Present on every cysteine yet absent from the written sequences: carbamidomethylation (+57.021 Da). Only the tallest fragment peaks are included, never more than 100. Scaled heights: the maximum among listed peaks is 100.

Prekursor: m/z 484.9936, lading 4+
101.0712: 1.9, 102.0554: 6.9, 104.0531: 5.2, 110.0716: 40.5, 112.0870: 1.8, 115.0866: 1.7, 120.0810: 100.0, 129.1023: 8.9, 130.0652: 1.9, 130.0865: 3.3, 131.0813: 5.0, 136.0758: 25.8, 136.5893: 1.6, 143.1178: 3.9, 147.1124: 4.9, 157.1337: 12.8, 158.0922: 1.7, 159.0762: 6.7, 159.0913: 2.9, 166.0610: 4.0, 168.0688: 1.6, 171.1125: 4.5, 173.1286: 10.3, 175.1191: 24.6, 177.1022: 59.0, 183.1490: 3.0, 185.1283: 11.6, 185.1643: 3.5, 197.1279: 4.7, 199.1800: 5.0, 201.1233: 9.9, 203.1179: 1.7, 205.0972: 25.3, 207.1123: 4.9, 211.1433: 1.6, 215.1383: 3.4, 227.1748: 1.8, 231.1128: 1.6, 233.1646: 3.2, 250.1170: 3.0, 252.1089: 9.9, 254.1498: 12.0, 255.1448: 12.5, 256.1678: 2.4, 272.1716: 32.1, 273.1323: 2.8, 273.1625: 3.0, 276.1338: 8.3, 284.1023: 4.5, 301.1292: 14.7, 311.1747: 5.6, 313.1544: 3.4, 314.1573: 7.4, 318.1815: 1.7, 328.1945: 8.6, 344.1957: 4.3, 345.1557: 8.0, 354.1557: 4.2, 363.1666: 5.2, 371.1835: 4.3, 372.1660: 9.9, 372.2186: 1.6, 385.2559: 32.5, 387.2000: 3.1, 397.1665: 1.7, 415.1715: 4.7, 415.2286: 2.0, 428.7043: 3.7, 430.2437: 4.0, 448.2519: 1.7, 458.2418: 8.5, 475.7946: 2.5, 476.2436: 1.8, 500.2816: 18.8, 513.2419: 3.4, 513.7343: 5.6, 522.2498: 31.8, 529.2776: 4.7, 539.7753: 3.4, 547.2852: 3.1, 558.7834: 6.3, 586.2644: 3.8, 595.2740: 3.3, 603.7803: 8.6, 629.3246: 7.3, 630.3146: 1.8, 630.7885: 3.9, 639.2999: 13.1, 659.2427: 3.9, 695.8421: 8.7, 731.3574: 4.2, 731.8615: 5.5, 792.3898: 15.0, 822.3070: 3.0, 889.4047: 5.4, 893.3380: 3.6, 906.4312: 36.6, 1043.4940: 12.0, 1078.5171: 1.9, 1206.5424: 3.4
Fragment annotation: 175.1191 [y1], 272.1716 [y2], 136.5893 [y2²⁺], 385.2559 [y3], 500.2816 [y4], 629.3246 [y5], 792.3898 [y6], 906.4312 [y7], 1043.4940 [y8], 522.2498 [y8²⁺], 1206.5424 [y9], 603.7803 [y9²⁺], 639.2999 [y10²⁺], 695.8421 [y11²⁺], 731.3574 [y12²⁺], 205.0972 [b2], 276.1338 [b3], 363.1666 [b4], 547.2852 [b6], 158.0922 [y1-NH3], 255.1448 [y2-NH3], 889.4047 [y7-NH3], 513.2419 [y8-H2O²⁺], 513.7343 [y8-NH3²⁺], 630.7885 [y10-NH3²⁺], 345.1557 [b4-H2O], 458.2418 [b5-H2O], 529.2776 [b6-H2O], 177.1022 [a2], 131.0813 [int(AS-CO)], 157.1337 [int(LA-CO)], 159.0762 [int(AS)], 173.1286 [int(SL-CO)], 183.1490 [int(LP-CO)], 185.1283 [int(LA)], 201.1233 [int(SL)], 211.1433 [int(LP)], 252.1089 [int(HN)], 256.1678 [int(ALA)], 273.1323 [int(YH-CO)], 301.1292 [int(YH)], 372.1660 [int(AYH)], 415.1715 [int(YHN)], 102.0554 [immonium E], 110.0716 [immonium H], 112.0870 [immonium R-NH3], 120.0810 [immonium F], 136.0758 [immonium Y], 731.8615 [y12²⁺+i]
Match: GFASLALAYHNYEDLPR
Posterior probability: 99%
Alternative assignments: none found
Modifications: none; Chemical formula: C89H129N23O26; Calculated mass: 1935.9479 Da; Precursor error: -1.3 ppm; Share of listed intensity explained: 78%; Backbone bonds with an ion: 15 of 16; Protein match: Bile acid-CoA:amino acid N-acyltransferase (BAAT, Q14032); Residues whose order the peaks leave open: G1-F2

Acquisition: The sample was prepared from Homo sapiens. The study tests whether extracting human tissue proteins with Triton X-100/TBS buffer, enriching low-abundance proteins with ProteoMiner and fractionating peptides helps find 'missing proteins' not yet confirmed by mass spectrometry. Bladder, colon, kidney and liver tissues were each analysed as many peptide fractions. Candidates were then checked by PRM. Sample details: material: liver tissue; method: LC-MS/MS, Q Exactive HF. The peptides come from proteins digested with trypsin. Fragmentation = HCD.